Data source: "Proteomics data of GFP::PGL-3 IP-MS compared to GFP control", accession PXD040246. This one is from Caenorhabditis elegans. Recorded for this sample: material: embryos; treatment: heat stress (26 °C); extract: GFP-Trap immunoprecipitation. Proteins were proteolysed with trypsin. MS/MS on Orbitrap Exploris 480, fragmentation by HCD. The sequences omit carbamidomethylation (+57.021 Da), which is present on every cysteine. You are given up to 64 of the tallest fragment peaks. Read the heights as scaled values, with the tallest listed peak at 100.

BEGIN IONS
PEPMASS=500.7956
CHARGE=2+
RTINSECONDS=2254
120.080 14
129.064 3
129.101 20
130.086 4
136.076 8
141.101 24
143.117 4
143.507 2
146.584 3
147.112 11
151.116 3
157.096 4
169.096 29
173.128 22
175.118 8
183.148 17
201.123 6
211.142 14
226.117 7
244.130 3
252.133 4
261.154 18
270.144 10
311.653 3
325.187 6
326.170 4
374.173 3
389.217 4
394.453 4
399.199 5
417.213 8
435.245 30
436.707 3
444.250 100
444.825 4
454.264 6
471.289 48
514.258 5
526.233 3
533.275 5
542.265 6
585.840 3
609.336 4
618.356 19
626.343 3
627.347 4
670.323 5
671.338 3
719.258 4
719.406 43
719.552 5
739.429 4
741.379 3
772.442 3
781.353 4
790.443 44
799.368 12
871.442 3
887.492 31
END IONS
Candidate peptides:
- IPATFPLNK [99%]
Mods: none
Formula: C48H77N11O12
Precursor mass error: +1.3 ppm
Intensity explained: 75%
Bonds covered: 8 of 8
Protein: NADAR domain-containing protein (CELE_F40F8.11, Q0G828)
Protein's organism: Caenorhabditis elegans
Observed mass: 999.577 Da
Order not shown by the fragments: none
Fragment assignments:
120.080: Imm-F
129.101: y1-H2O
130.086: y1-NH3
141.101: int(PA-CO)
147.112: y1
169.096: int(PA)
183.148: a2
211.142: b2
244.130: y2-NH3
252.133: int(PAT-H2O)
261.154: y2
270.144: int(PAT)
325.187: int(PLN)
417.213: int(PATF)
435.245: y8-H2O 2+
444.250: y8 2+
454.264: y4-NH3
471.289: y4
609.336: b6-H2O
618.356: y5
627.347: b6
719.406: y6
790.443: y7
887.492: y8